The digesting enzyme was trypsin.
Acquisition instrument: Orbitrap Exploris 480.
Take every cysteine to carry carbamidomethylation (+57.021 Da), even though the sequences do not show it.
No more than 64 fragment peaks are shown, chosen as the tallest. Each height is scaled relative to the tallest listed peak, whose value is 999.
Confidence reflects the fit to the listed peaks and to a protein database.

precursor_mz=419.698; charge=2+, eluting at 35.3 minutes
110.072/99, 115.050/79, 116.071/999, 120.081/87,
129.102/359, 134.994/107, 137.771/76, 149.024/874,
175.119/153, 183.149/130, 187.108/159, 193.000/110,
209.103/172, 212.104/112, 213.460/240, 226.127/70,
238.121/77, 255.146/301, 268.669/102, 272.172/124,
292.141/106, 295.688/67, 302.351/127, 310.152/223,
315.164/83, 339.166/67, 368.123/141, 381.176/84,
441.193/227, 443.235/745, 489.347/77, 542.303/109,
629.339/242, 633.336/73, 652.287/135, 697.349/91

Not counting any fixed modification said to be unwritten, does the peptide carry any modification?
None to report.

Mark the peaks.
y1+ +P (116.071); y2+ +A (187.108); b2+ +AH (209.103); b3+ +T (310.152); b4+ +M (441.193); b6+ +PN (652.287); y4-NH3+ (381.176); b3-H2O+ (292.141); immonium H (110.072)

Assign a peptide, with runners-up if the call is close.
AHTMPNAP
Est. probability: 98%

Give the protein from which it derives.
Ammonia transport outward protein 3 (ATO3, Q12359), residues 268 to 275.

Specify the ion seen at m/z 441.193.
m/z 441.193: b4+, the first 4 residues (AHTM), charge 1+.